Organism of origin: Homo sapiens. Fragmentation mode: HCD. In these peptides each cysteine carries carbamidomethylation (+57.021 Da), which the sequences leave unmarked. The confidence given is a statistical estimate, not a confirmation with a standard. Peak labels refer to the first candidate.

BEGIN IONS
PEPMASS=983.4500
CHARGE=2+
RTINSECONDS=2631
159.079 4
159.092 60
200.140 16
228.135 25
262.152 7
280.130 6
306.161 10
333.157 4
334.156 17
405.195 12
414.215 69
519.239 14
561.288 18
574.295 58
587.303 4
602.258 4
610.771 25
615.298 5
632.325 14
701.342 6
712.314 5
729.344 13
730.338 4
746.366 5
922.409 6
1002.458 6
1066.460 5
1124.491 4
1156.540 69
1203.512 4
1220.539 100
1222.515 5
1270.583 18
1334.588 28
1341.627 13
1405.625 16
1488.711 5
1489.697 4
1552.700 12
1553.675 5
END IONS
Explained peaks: 262.152 y2 +SR; 574.295 y5 +PSQ; 922.409 y8 +NSM[Oxidation]; 1066.460 y10 +GS; 1220.539 y12 +PG; 610.771 y12++; 1334.588 y13 +N; 1405.625 y14 +A; 1552.700 y15 +F; 228.135 b2 +NL; 414.215 b3 +W; 561.288 b4 +F; 632.325 b5 +A; 746.366 b6 +N; 1002.458 y10-CH4SO; 1156.540 y12-CH4SO; 1203.512 y12-NH3; 602.258 y12-NH3++; 1270.583 y13-CH4SO; 1341.627 y14-CH4SO; 615.298 b5-NH3; 729.344 b6-NH3; 200.140 a2; 306.161 int(WF-CO); 333.157 int(FAN); 334.156 int(WF); 405.195 int(WFA); 519.239 int(WFAN); 159.092 immonium W
Best match: NLWFANPGGSNSM[Oxidation]PSQSR, 0.99
Elemental formula: C83H124N26O28S; Monoisotopic mass: 1964.8799 Da; Matched intensity: 93%; Backbone bonds with an ion: 9 of 17; Source protein: Protein Smaug homolog 2 (SAMD4B, Q5PRF9); Protein positions: 617-634; Precursor neutral mass: 1964.885 Da